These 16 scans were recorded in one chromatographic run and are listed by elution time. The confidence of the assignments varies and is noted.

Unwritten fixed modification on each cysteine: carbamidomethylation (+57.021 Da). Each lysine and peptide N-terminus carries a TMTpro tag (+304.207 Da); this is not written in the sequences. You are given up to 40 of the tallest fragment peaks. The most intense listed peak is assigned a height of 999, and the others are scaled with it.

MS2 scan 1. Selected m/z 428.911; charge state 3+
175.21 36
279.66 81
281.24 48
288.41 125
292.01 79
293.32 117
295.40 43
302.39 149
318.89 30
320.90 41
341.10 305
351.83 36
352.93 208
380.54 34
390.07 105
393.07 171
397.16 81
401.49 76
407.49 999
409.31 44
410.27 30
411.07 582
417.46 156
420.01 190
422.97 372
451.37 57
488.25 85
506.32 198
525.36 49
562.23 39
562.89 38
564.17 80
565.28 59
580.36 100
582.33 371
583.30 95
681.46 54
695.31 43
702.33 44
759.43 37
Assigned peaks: 175.21 -> y1+ | 525.36 -> y4+ | 582.33 -> y5+ | 292.01 -> y5++ | 681.46 -> y6+ | 341.10 -> y6++ | 390.07 -> y7++ | 506.32 -> b2+ | 302.39 -> b3++ | 702.33 -> b4+ | 351.83 -> b4++ | 759.43 -> b5+ | 409.31 -> y3-NH3+ | 488.25 -> b2-H2O+ | 422.97 -> precursor-H2O+++ | 583.30 -> y5+ isotope
ID: NSPVGVNHR at M+1
Est. probability: 99%
Chemical formula: C48[13C]7H91N17[15N]2O16 | Protein match: Mitochondrial import inner membrane translocase subunit Tim17-A (TIMM17A, Q99595) | Neutral mass: 1283.711 Da (M+1 peak)

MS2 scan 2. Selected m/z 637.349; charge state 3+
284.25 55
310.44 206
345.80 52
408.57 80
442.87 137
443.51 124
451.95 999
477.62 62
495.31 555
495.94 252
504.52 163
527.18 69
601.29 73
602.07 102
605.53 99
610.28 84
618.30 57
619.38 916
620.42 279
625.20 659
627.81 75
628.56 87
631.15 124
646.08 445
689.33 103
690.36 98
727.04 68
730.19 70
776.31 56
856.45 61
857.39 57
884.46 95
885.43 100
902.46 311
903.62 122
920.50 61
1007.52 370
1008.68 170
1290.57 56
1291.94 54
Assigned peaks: 619.38 -> y3+ | 310.44 -> y3++ | 690.36 -> y4+ | 345.80 -> y4++ | 902.46 -> y6+ | 495.31 -> y7++ | 618.30 -> b4+ | 689.33 -> b5+ | 776.31 -> b6+ | 920.50 -> b8+ | 1007.52 -> b9+ | 504.52 -> b9++ | 610.28 -> b11++ | 1290.57 -> b12+ | 884.46 -> y6-H2O+ | 885.43 -> y6-NH3+ | 451.95 -> y6++ or b8-H2O++ | 646.08 -> b12++ or y11++ | 631.15 -> precursor-H2O+++ | 620.42 -> y3+ isotope | 903.62 -> y6+ isotope | 1008.68 -> b9+ isotope
ID: GAANASGSSPDAPAK at M+1
Est. probability: 99%
Chemical formula: C68[13C]14H135N19[15N]4O28 | Protein match: Triple functional domain protein (TRIO, O75962) | Neutral mass: 1909.025 Da (M+1 peak)

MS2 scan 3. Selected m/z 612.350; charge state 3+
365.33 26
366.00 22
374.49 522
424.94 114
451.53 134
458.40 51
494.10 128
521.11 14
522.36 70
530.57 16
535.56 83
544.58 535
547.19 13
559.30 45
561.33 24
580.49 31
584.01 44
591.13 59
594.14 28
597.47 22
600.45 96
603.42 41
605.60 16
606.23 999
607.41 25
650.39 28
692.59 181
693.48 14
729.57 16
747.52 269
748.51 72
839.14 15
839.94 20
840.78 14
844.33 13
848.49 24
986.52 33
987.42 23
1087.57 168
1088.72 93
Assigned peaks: 522.36 -> y2+ | 650.39 -> y3+ | 747.52 -> y4+ | 374.49 -> y4++ | 848.49 -> y5+ | 424.94 -> y5++ | 561.33 -> b2+ | 458.40 -> b6++ | 986.52 -> b7+ | 494.10 -> b7++ | 1087.57 -> b8+ | 544.58 -> b8++ | 535.56 -> b8-H2O++ | 584.01 -> b9-H2O++ | 692.59 -> b11++ or y11-H2O++ | 606.23 -> precursor-H2O+++ | 748.51 -> y4+ isotope | 987.42 -> b7+ isotope | 1088.72 -> b8+ isotope
ID: QQPGEAATPQAK at M+1
Est. probability: 99%
Chemical formula: C67[13C]14H134N18[15N]4O25 | Protein match: Rab-interacting lysosomal protein (RILP, Q96NA2) | Neutral mass: 1834.028 Da (M+1 peak)

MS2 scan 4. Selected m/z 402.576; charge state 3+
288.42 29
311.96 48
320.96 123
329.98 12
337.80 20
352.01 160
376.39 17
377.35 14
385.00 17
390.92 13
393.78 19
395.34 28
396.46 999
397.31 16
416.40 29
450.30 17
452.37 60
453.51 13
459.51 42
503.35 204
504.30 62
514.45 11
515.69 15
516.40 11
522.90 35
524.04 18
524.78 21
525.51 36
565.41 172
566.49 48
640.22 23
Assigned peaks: 288.42 -> y2+ | 416.40 -> y3+ | 503.35 -> y4+ | 640.22 -> y5+ | 320.96 -> y5++ | 452.37 -> b1+ | 565.41 -> b2+ | 352.01 -> b3++ | 395.34 -> b4++ | 459.51 -> b5++ | 396.46 -> precursor-H2O+++ | 453.51 -> b1+ isotope | 504.30 -> y4+ isotope | 566.49 -> b2+ isotope
ID: FIHSQLR at M+1
Est. probability: 99%
Chemical formula: C49[13C]7H90N14[15N]2O13 | Protein match: Translocating chain-associated membrane protein 2 (TRAM2, Q15035) | Neutral mass: 1204.706 Da (M+1 peak)

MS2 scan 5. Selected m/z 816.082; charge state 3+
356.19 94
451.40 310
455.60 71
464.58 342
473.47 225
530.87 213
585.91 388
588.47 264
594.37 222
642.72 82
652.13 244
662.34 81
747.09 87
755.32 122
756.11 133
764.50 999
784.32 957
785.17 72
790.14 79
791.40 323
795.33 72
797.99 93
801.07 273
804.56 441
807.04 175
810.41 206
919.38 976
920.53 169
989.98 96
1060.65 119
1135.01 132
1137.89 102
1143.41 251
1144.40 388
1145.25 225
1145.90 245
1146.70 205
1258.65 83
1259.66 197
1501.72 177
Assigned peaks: 451.40 -> y1+ | 588.47 -> y2+ | 473.47 -> y5++ | 1060.65 -> y6+ | 530.87 -> y6++ | 652.13 -> y8++ | 764.50 -> y10++ | 662.34 -> b3+ | 791.40 -> b4+ | 919.38 -> b5+ | 1144.40 -> b7+ | 1258.65 -> b8+ | 1501.72 -> b10+ | 585.91 -> y7-H2O++ | 810.41 -> precursor-H2O+++ | 920.53 -> b5+ isotope | 1145.25 -> b7+ isotope
ID: GNWEQPQNQN[Deamidated]QTQHK
Est. probability: 85%
Could also be: GNWEQPQN[Deamidated]QNQTQHK (5%)
These differ only in where the modification sits.
Chemical formula: C92[13C]14H162N28[15N]4O34 | Protein match: Ubiquitin-associated protein 2-like (UBAP2L, Q14157) | Neutral mass: 2445.224 Da

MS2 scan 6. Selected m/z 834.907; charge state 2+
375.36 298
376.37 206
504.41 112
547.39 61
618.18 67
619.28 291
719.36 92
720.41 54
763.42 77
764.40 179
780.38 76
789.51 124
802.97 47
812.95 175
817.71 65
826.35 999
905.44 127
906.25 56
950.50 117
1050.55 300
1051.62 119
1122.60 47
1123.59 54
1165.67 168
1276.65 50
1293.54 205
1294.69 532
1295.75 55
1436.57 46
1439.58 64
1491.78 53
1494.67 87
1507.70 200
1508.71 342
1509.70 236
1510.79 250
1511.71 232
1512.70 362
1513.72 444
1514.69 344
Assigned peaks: 375.36 -> y3+ | 547.39 -> y5+ | 764.40 -> y7+ | 950.50 -> y8+ | 1165.67 -> y10+ | 1293.54 -> y11+ | 504.41 -> b2+ | 719.36 -> b4+ | 905.44 -> b5+ | 1122.60 -> b7+ | 1294.69 -> b9+ | 1494.67 -> b11+ | 826.35 -> precursor-H2O++ | 720.41 -> b4+ isotope | 906.25 -> b5+ isotope | 1295.75 -> b9+ isotope
ID: AQNTWGCGN[Deamidated]SLR
Est. probability: 99%
Chemical formula: C63[13C]7H110N20[15N]2O23S | Protein match: Prelamin-A/C (LMNA, P02545) | Neutral mass: 1667.799 Da

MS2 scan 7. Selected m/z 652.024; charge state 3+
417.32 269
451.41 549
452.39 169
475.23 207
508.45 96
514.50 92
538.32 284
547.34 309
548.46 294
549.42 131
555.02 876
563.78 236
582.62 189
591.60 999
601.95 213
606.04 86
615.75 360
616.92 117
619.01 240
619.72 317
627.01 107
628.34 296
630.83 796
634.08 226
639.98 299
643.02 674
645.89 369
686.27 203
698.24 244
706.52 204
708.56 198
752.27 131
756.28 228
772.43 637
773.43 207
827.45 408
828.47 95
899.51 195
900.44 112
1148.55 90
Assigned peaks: 451.41 -> y1+ | 538.32 -> y2+ | 698.24 -> y3+ | 827.45 -> y4+ | 591.60 -> y8++ | 627.01 -> y9++ | 475.23 -> b2+ | 772.43 -> b5+ | 563.78 -> b9++ | 628.34 -> b10++ | 708.56 -> b11++ | 752.27 -> b12++ | 555.02 -> b9-H2O++ | 514.50 -> y6++ or b8++ | 645.89 -> precursor-H2O+++ | 452.39 -> y1+ isotope | 773.43 -> b5+ isotope | 828.47 -> y4+ isotope
ID: AVPEAPGTVECSK at M+1
Est. probability: 99%
Chemical formula: C72[13C]14H143N17[15N]4O27S | Protein match: Rho GTPase-activating protein 31 (ARHGAP31, Q2M1Z3) | Neutral mass: 1953.050 Da (M+1 peak)

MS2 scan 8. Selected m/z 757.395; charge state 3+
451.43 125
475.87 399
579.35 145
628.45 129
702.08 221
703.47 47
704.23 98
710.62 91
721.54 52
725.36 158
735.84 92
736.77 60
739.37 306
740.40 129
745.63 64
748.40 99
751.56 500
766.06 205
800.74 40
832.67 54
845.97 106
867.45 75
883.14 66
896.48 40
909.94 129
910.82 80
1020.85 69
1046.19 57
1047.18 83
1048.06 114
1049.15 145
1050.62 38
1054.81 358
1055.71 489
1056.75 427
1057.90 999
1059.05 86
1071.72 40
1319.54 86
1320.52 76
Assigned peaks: 451.43 -> y1+ | 579.35 -> y2+ | 739.37 -> y3+ | 867.45 -> y4+ | 1319.54 -> y8+ | 721.54 -> b3+ | 475.87 -> b5++ | 628.45 -> b8++ | 702.08 -> b9++ | 845.97 -> b11++ | 909.94 -> b12++ | 703.47 -> b3-H2O+ | 704.23 -> b3-NH3+ | 766.06 -> b10++ or y10-H2O++ | 740.40 -> y3+ isotope | 1320.52 -> y8+ isotope
ID: YRPNDFSAFQCQK at M+1
Est. probability: 99%
Chemical formula: C89[13C]14H155N23[15N]4O28S | Protein match: Serine-protein kinase ATM (ATM, Q13315) | Neutral mass: 2269.163 Da (M+1 peak)

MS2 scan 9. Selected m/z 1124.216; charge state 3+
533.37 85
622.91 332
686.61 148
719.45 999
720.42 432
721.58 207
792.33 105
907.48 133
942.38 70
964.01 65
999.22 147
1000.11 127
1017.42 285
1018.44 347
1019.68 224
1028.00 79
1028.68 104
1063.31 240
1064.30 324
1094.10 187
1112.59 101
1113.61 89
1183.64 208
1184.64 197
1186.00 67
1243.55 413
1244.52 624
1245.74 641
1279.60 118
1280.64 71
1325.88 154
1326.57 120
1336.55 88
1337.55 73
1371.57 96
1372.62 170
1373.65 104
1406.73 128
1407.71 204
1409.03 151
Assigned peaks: 792.33 -> y8+ | 1017.42 -> y10+ | 1243.55 -> y12+ | 1371.57 -> y14+ | 686.61 -> y14++ | 533.37 -> b2+ | 719.45 -> b3+ | 1112.59 -> b7+ | 1183.64 -> b8+ | 999.22 -> b16++ | 1028.00 -> b17++ | 1063.31 -> b18++ | 1018.44 -> b17-H2O++ | 1279.60 -> b22-H2O++ | 720.42 -> b3+ isotope | 1113.61 -> b7+ isotope
ID: DIWPPAQAPTSSQELAGAPEPQGSCAQGGR at M+3
Est. probability: 60%
Could also be: DIWPPAQ[Deamidated]APTSSQELAGAPEPQGSCAQGGR at M+2 (15%); DIWPPAQAPTSSQ[Deamidated]ELAGAPEPQGSCAQGGR at M+2 (5%)
The extra dalton could be deamidation or an isotope peak.
Protein match: RNA polymerase II subunit A C-terminal domain phosphatase (CTDP1, Q9Y5B0) | Neutral mass: 3369.626 Da (M+3 peak)

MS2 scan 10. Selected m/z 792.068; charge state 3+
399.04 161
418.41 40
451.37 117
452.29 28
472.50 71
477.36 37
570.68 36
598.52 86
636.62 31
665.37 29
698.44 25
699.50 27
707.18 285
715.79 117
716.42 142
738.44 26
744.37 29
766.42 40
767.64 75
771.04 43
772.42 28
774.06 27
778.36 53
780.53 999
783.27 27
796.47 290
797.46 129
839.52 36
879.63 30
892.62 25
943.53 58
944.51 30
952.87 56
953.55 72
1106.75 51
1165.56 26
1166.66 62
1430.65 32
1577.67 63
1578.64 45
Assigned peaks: 451.37 -> y1+ | 598.52 -> y2+ | 699.50 -> y3+ | 796.47 -> y4+ | 399.04 -> y4++ | 943.53 -> y5+ | 472.50 -> y5++ | 953.55 -> b6+ | 665.37 -> b9++ | 1430.65 -> b10+ | 715.79 -> b10++ | 1577.67 -> b11+ | 780.53 -> b11-H2O++ | 879.63 -> b13-H2O++ | 952.87 -> b14-H2O++ | 707.18 -> b10-H2O++ or b10-NH3++ | 452.29 -> y1+ isotope | 797.46 -> y4+ isotope | 944.51 -> y5+ isotope | 1578.64 -> b11+ isotope
ID: QMFGNADM[Oxidation]NTFPTFK at M+1
Est. probability: 75%
Could also be: QM[Oxidation]FGNADMNTFPTFK at M+1 (15%)
These differ only in where the modification sits.
Protein match: ATP synthase peripheral stalk subunit F6, mitochondrial (ATP5PF, P18859) | Neutral mass: 2373.182 Da (M+1 peak)

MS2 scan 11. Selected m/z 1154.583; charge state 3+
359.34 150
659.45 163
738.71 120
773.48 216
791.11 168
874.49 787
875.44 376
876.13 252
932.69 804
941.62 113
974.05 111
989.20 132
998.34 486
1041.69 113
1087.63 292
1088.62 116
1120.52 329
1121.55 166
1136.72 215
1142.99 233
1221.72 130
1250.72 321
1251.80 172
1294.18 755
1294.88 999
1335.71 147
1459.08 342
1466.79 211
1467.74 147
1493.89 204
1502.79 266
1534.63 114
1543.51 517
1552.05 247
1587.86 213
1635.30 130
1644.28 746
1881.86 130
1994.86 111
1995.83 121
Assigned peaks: 359.34 -> y3+ | 659.45 -> y6+ | 773.48 -> y7+ | 874.49 -> y8+ | 1087.63 -> y10+ | 1250.72 -> y11+ | 1466.79 -> y13+ | 1221.72 -> b9+ | 1335.71 -> b10+ | 1493.89 -> b12+ | 1881.86 -> b16+ | 998.34 -> b17++ | 1041.69 -> b18++ | 1294.18 -> b22++ | 1459.08 -> b25++ | 1552.05 -> b27++ | 1644.28 -> b29++ | 876.13 -> b15-H2O++ | 932.69 -> b16-H2O++ | 989.20 -> b17-H2O++ | 1120.52 -> y21++ or b8+ | 875.44 -> y8+ isotope | 1088.62 -> y10+ isotope | 1251.80 -> y11+ isotope | 1467.74 -> y13+ isotope
ID: QTAEESGITNSASSTLLSEYNVTNNSVALR at M+1
Est. probability: 75%
Neutral mass: 3460.727 Da (M+1 peak)

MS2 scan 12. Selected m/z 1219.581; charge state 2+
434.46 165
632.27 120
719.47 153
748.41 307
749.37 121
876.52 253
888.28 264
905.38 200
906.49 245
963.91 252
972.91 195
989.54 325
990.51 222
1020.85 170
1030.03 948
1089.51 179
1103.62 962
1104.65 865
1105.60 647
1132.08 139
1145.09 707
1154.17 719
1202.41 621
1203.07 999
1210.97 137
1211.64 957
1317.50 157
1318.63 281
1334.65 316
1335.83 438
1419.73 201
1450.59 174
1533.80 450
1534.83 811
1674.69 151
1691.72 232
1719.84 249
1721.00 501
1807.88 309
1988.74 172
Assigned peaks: 632.27 -> y5+ | 719.47 -> y6+ | 905.38 -> y7+ | 1334.65 -> y11+ | 434.46 -> b1+ | 748.41 -> b5+ | 876.52 -> b7+ | 989.54 -> b8+ | 1533.80 -> b13+ | 1719.84 -> b14+ | 1317.50 -> y11-NH3+ | 749.37 -> b5+ isotope | 990.51 -> b8+ isotope
ID: EGSGIGAIDSNLDWSHNFTN
Est. probability: 99%
Chemical formula: C99[13C]7H157N27[15N]2O37 | Protein match: Citrate synthase, mitochondrial (CS, O75390) | Neutral mass: 2437.147 Da

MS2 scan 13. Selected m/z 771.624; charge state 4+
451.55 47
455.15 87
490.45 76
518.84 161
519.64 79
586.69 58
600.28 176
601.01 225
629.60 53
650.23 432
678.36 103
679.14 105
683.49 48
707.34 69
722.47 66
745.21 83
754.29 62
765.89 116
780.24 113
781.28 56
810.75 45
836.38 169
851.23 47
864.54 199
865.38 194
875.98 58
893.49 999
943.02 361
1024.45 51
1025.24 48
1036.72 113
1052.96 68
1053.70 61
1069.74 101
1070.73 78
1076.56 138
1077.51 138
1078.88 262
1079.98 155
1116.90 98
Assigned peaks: 836.38 -> y14++ | 864.54 -> y15++ | 1116.90 -> y21++ | 1036.72 -> b7+ | 518.84 -> b7++ | 650.23 -> b9++ | 678.36 -> b10++
ID: ICCIGAGYVGGPTCSVIAHMCPEIR at M+1
Est. probability: 60%
Neutral mass: 3082.467 Da (M+1 peak)

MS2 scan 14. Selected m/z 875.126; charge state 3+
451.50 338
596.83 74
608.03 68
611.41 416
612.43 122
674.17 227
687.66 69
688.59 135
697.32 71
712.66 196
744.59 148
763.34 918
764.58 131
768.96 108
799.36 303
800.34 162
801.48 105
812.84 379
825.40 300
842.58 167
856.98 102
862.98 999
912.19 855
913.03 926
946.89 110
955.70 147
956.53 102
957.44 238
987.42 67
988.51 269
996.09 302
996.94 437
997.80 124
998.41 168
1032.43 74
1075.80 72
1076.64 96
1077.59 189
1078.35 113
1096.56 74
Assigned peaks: 451.50 -> y1+ | 611.41 -> y2+ | 712.66 -> y3+ | 799.36 -> y4+ | 998.41 -> y6+ | 744.59 -> y10++ | 763.34 -> b11++ | 812.84 -> b12++ | 912.19 -> b14++ | 955.70 -> b15++ | 612.43 -> y2+ isotope | 800.34 -> y4+ isotope
ID: QAQAGQVFENFVQASTCK at M+2
Est. probability: 65%
Could also be: QAQAGQVFEN[Deamidated]FVQASTCK at M+1 (5%); QAQAGQ[Deamidated]VFENFVQASTCK at M+1 (5%)
The extra dalton could be deamidation or an isotope peak.
Neutral mass: 2622.356 Da (M+2 peak)

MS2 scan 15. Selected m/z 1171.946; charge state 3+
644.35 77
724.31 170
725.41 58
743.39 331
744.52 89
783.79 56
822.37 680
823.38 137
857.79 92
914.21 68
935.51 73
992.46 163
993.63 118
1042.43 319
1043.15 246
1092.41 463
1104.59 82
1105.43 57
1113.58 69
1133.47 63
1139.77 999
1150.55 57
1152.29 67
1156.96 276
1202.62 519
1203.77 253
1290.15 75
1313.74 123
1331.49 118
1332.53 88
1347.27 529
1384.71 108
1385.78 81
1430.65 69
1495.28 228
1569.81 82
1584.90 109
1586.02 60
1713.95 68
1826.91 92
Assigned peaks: 822.37 -> y7+ | 935.51 -> y8+ | 992.46 -> y9+ | 1202.62 -> y11+ | 1331.49 -> y12+ | 1430.65 -> y13+ | 644.35 -> b4+ | 743.39 -> b5+ | 1113.58 -> b9+ | 1384.71 -> b12+ | 1584.90 -> b14+ | 1713.95 -> b15+ | 857.79 -> b15++ | 1826.91 -> b16+ | 914.21 -> b16++ | 1042.43 -> b18++ | 1092.41 -> b19++ | 1156.96 -> b20++ | 1290.15 -> b23++ | 1495.28 -> b27++ | 724.31 -> y7-H3PO4+ | 1104.59 -> y11-H3PO4+ | 1152.29 -> y22-H3PO4++ | 1139.77 -> precursor-H3PO4+++ | 744.52 -> b5+ isotope | 823.38 -> y7+ isotope | 993.63 -> y9+ isotope | 1203.77 -> y11+ isotope | 1332.53 -> y12+ isotope | 1385.78 -> b12+ isotope | 1586.02 -> b14+ isotope
ID: GPGQVPTATSALSLELQEVEPLGLPQAS[Phospho]PSR
Est. probability: 75%
Could also be: GPGQVPTATSALSLELQEVEPLGLPQASPS[Phospho]R (20%)
These differ only in where the modification sits.
Protein match: Enhancer of mRNA-decapping protein 4 (EDC4, Q6P2E9) | Neutral mass: 3512.816 Da

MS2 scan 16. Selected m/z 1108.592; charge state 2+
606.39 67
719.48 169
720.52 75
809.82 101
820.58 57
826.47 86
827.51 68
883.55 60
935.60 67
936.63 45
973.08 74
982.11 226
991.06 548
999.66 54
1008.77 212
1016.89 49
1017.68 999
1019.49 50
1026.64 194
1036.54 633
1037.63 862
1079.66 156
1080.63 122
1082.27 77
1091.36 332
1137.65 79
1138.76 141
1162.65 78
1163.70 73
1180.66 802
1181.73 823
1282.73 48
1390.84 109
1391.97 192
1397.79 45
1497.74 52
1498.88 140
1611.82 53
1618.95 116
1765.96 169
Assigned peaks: 826.47 -> y7+ | 1036.54 -> y9+ | 1137.65 -> y10+ | 1497.74 -> y14+ | 606.39 -> b3+ | 719.48 -> b4+ | 820.58 -> b5+ | 935.60 -> b6+ | 1079.66 -> b8+ | 1180.66 -> b9+ | 1390.84 -> b11+ | 1019.49 -> y9-NH3+ | 1162.65 -> b9-H2O+ | 720.52 -> b4+ isotope | 936.63 -> b6+ isotope | 1080.63 -> b8+ isotope
ID: STLITDGSTPINLFNTAF
Est. probability: 90%
Chemical formula: C94[13C]7H159N21[15N]2O32 | Protein match: Major vault protein (MVP, Q14764) | Neutral mass: 2215.169 Da

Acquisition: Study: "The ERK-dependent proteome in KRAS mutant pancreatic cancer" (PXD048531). Sampled organism(s): Homo sapiens. Recorded for this sample: material: cultured cells; health: pancreatic ductal adenocarcinoma (KRAS mutant); extract: total peptides (global proteome); multiplexed conditions: SCH772984 1 uM vs vehicle (DMSO), 1 h and 24 h; fraction: 16. Digest: trypsin. Spectra were recorded on Orbitrap Fusion Lumos using CID fragmentation. Expect fragment mass errors of up to 0.5 m/z.